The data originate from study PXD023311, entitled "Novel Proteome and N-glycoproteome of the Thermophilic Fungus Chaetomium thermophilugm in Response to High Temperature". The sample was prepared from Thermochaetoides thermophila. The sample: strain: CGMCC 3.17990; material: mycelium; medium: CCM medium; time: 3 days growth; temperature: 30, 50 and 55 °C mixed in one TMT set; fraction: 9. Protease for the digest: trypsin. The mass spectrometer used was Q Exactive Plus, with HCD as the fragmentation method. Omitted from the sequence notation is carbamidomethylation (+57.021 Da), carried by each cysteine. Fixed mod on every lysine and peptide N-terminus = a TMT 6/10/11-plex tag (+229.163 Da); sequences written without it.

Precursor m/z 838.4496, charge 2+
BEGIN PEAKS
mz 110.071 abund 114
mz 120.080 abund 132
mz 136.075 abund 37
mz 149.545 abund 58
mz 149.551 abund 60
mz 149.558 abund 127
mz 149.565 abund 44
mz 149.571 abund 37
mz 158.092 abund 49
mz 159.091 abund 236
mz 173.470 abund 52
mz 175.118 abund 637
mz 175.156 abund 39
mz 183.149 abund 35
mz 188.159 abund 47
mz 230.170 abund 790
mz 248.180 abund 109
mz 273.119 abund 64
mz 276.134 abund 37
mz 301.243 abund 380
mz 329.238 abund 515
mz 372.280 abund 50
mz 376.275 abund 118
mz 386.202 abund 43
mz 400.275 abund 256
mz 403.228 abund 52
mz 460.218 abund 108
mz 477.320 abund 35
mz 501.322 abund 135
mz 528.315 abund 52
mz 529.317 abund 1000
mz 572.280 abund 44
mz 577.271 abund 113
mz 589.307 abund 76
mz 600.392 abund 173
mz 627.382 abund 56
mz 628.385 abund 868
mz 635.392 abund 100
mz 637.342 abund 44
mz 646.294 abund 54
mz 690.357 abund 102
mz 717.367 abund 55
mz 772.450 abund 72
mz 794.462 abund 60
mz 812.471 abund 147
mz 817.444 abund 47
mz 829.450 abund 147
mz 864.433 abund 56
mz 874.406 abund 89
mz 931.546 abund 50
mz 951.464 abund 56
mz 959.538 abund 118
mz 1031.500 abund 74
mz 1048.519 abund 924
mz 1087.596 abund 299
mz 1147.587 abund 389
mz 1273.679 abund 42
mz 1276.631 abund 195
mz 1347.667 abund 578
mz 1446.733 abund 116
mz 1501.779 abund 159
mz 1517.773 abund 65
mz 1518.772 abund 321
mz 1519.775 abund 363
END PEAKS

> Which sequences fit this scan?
{"VAEVPSFQWLDR": 0.99}

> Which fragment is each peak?
immonium F = 120.080, y1-NH3 = 158.092, immonium W = 159.091, y1 = 175.118, whole tag = 230.170, y2-NH3 = 273.119, internal-FQ = 276.134, a1 = 301.243, b1 = 329.238, a2 = 372.280, y3-NH3 = 386.202, b2 = 400.275, y3 = 403.228, internal-PSFQ = 460.218, a3 = 501.322, b3 = 529.317, y4-NH3 = 572.280, y4 = 589.307, a4 = 600.392, b4 = 628.385, internal-PSFQW = 646.294, y5 = 717.367, b6-H2O = 794.462, b6 = 812.471, prec-H2O++ = 829.450, y6 = 864.433, a7 = 931.546, y7 = 951.464, b7 = 959.538, y8-NH3 = 1031.500, y8 = 1048.519, b8 = 1087.596, y9 = 1147.587, b9 = 1273.679, y10 = 1276.631, y11 = 1347.667, b11 = 1501.779

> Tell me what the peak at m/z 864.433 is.
The peak at m/z 864.433 belongs to y6, i.e. the last 6 residues (FQWLDR), charge 1+.

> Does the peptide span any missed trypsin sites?
Zero missed sites.

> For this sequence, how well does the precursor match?
The error is -5.1 ppm relative to the theoretical m/z of 838.4539.

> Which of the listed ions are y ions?
y1, y3, y4, y5, y6, y7, y8, y9, y10 and y11.